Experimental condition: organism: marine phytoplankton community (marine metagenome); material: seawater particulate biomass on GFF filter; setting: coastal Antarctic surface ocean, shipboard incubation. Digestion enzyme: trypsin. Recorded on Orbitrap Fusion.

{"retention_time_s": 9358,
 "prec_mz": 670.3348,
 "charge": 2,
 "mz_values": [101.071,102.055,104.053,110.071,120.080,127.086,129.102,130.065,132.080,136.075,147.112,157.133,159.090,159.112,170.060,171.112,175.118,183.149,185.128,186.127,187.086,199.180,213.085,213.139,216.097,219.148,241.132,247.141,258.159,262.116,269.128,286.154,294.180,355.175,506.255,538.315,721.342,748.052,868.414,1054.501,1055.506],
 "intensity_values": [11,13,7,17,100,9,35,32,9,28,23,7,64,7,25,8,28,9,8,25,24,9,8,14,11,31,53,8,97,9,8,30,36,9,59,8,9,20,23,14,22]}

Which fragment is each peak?
y1 +K at 147.112, y2 +F at 294.180, y4 +PD at 506.255, y6 +NT at 721.342, y7 +F at 868.414, y9 +SV at 1054.501, b2 +WV at 286.154, y1-H2O at 129.102, b3-H2O at 355.175, a2 at 258.159, int. PD at 213.085, int. NT at 216.097, int. VF-CO at 219.148, int. VF at 247.141, int. FN at 262.116, imm F at 120.080, imm W at 159.090

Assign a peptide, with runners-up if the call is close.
{"WVSVFNTPDFK": 0.99}